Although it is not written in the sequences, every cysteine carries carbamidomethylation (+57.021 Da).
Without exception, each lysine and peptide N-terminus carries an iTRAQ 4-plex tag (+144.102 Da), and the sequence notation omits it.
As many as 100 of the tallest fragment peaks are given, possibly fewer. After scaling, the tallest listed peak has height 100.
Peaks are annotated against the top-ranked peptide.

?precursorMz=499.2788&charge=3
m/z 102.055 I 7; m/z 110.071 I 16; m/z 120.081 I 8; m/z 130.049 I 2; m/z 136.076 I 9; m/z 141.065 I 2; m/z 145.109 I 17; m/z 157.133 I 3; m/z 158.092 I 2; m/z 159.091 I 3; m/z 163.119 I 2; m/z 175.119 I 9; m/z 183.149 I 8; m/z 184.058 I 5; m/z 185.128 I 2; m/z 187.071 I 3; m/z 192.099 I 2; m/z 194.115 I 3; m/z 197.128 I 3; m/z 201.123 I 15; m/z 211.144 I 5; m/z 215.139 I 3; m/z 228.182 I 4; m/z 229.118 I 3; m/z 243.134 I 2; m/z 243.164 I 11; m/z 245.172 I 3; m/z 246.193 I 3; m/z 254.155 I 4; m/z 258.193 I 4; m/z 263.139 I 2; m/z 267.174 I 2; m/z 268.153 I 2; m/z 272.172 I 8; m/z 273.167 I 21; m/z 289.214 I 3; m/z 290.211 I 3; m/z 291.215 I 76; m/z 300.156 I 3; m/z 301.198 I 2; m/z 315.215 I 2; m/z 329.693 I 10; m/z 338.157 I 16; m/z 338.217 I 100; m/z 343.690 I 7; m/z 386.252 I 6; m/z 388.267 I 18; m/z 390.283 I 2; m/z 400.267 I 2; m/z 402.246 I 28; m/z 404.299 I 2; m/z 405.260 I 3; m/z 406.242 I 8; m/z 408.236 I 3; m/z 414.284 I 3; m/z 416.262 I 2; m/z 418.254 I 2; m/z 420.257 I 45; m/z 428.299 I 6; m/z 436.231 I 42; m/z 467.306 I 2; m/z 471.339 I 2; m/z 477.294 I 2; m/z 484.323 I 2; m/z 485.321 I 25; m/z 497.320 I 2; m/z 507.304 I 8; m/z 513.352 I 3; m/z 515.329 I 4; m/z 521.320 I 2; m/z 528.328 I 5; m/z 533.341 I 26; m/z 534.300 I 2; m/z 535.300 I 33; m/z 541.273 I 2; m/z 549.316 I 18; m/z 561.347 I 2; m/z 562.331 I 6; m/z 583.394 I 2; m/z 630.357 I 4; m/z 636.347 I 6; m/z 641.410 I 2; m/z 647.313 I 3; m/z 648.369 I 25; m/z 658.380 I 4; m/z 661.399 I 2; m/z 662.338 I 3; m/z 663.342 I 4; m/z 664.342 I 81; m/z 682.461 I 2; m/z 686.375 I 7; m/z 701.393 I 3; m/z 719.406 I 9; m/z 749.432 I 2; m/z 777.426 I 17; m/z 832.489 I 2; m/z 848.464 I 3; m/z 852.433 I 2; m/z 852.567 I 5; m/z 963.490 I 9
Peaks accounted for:
102.055,imm(E)
136.076,imm(Y)
145.109,whole tag
157.133,internal LA-28
185.128,internal LA
187.071,internal AD
201.123,internal VE-28
215.139,internal EL-28
229.118,internal VE
243.134,internal EL
245.172,a1
263.139,internal YV
267.174,y3(2+)
273.167,b1
291.215,y1
300.156,internal LAD
402.246,y2-18
408.236,a2
420.257,y2
436.231,b2
507.304,a3
515.329,y3-18
533.341,y3
535.300,b3
630.357,y4-18
636.347,a4
647.313,b4-17
648.369,y4
664.342,b4
701.393,y5-18
719.406,y5
749.432,a5
777.426,b5
832.489,y6
848.464,b6
963.490,b7
Interpretation: QYVELADLEK (prob. 0.99)
Formula: C62[13C]6H110N14[15N]2O21 | Monoisotopic mass: 1494.8173 Da | Matched intensity: 56% | Cleavages seen: 9 of 9 | Species: Mus musculus | Precursor neutral mass: 1494.815 Da

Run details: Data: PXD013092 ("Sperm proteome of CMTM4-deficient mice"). Sample source (organism): Mus musculus. Sample conditions: material: sperm; itraq mix: Cmtm4 knockout and wild type. The enzyme used for digestion was trypsin. Source instrument: Q Exactive.